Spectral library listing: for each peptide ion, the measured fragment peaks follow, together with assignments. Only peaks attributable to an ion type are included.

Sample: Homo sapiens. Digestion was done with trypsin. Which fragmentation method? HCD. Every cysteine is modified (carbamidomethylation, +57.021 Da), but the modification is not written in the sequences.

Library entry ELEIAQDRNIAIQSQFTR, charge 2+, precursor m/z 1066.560
101.071 281 = imm(Q), 102.055 145 = a1, 112.087 142 = imm(R-NH3), 120.081 299 = imm(F)
158.093 143 = y1-NH3, 175.119 1695 = y1, 185.128 338 = IA internal, 215.139 788 = a2
216.098 313 = QS internal, 225.123 381 = b2-H2O, 243.133 533 = b2, 259.139 479 = y2-NH3
276.166 148 = y2, 354.165 494 = b3-H2O, 372.176 1351 = b3, 406.208 554 = y3-NH3
423.234 279 = y3, 467.252 216 = b4-H2O, 485.260 380 = b4, 551.293 255 = y4
556.296 157 = b5, 638.326 572 = y5, 658.859 244 = y11-NH3++, 667.369 7885 = y11++
724.887 153 = y12++, 749.357 322 = y6-NH3, 766.383 943 = y6, 824.433 343 = y14++
879.465 623 = y7, 880.972 2588 = y15++, 950.504 1336 = y8, 955.480 433 = b8
1002.036 1441 = y17++, 1057.551 10000 = prec-H2O++, 1063.584 552 = y9, 1069.528 292 = b9
1154.608 148 = a10, 1177.632 922 = y10, 1182.609 268 = b10, 1253.644 381 = b11
1338.732 309 = a12, 1366.726 832 = b12, 1431.731 334 = y12-NH3, 1494.783 436 = b13
1559.786 357 = y13-NH3, 1581.823 145 = b14, 1630.825 633 = y14-NH3
Conf.: 99%

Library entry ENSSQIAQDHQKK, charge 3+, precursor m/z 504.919
110.072 3677 = imm(H), 129.102 10000 = y1-H2O, 130.087 1799 = y1-NH3, 147.113 3912 = y1
216.098 2205 = a2, 226.082 4898 = b2-H2O, 244.092 583 = b2, 266.125 518 = HQ internal
313.116 707 = b3-H2O, 400.148 645 = b4-H2O, 427.726 4144 = y7++, 484.267 4157 = y8++
539.294 792 = y9-H2O++, 539.787 4328 = y9-NH3++, 540.320 1974 = y4, 548.298 1645 = y9++
591.813 1754 = y10++, 635.331 2133 = y11++, 655.353 2125 = y5, 766.381 591 = y6-NH3
783.417 614 = y6, 854.448 3403 = y7, 967.527 1674 = y8
Conf.: 99%

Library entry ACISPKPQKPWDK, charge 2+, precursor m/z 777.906
129.102 3792 = y1-H2O, 147.113 967 = y1, 201.123 1229 = IS internal, 204.080 1733 = a2
226.118 2048 = PQ internal, 226.155 6100 = PK internal, 232.075 10000 = b2, 256.144 568 = PW-CO internal
262.139 2312 = y2, 284.139 1253 = PW internal, 313.186 1735 = SPK internal, 345.158 2406 = b3
354.213 3175 = KPQ internal, 361.153 701 = CIS internal, 399.166 1766 = PWD internal, 414.181 545 = b4-H2O
432.190 1235 = b4, 448.219 862 = y3, 451.265 526 = PKPQ internal, 513.791 855 = y8++
545.271 8371 = y4, 562.314 986 = y9++, 579.360 1998 = PKPQK internal, 605.830 2099 = y10++
673.365 1209 = y5, 704.854 922 = b12++, 705.354 1002 = b12++ isotope, 742.384 816 = y12++
742.891 930 = y12++ isotope, 752.375 1257 = PQKPWD internal, 768.901 4115 = prec-H2O++, 769.399 5088 = prec-NH3++
880.464 1008 = y7-H2O, 882.449 660 = b8, 898.476 7712 = y7, 1010.545 2894 = b9
1026.571 799 = y8, 1123.623 5042 = y9, 1210.657 3290 = y10, 1323.744 1123 = y11
Conf.: 99%

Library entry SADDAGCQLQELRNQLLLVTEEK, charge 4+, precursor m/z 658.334
199.180 928 = LL-CO internal, 227.176 818 = LL internal, 231.061 794 = DD internal, 231.097 817 = TE internal
258.145 2014 = y2-H2O, 274.103 1142 = b3, 276.156 2407 = y2, 289.097 1003 = CQ internal
387.188 1638 = y3-H2O, 389.131 1373 = b4, 405.198 993 = y3, 442.159 1106 = b5-H2O
460.168 1635 = b5, 499.177 1049 = b6-H2O, 506.246 6943 = y4, 512.297 1135 = LRNQ internal
517.192 983 = b6, 605.314 7222 = y5, 671.889 919 = y11++, 718.398 10000 = y6
722.833 788 = b13++, 728.429 2371 = y12++, 787.270 1017 = b8-H2O, 792.958 3484 = y13++
805.276 2820 = b8, 831.483 6538 = y7, 843.886 1481 = b15++, 844.380 1770 = b15++ isotope
848.470 1929 = y14-NH3++, 856.982 5947 = y14++, 913.523 2384 = y15++, 918.367 800 = b9
944.566 1082 = y8, 977.553 1089 = y16++
Conf.: 99%

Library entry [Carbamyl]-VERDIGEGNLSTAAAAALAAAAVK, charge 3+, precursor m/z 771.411
285.156 1172 = GNL internal, 315.168 555 = NLS internal, 317.219 1040 = y3, 388.255 1683 = y4
459.297 1921 = y5, 507.234 591 = b9++, 530.331 3306 = y6, 543.256 589 = b4
563.780 6738 = b10++, 598.784 483 = b11-NH3++, 607.297 549 = b11++, 643.416 3252 = y7
648.814 968 = b12-H2O++, 656.335 4307 = b5, 684.333 4375 = b13-H2O++, 713.365 1268 = b6
714.456 6152 = y8, 720.354 986 = b14-NH3++, 728.858 1710 = b14++, 764.376 2465 = b15++
785.489 7261 = y9, 835.407 1193 = b17++, 842.399 3743 = b7, 856.533 5488 = y10
899.418 2173 = b8, 927.567 5630 = y11, 998.608 3108 = y12, 1013.464 10000 = b9
1099.644 2435 = y13, 1126.548 3774 = b10, 1186.682 2015 = y14, 1195.576 873 = b11-H2O
1213.588 1881 = b11, 1296.614 598 = b12-H2O, 1314.619 475 = b12
Conf.: 99%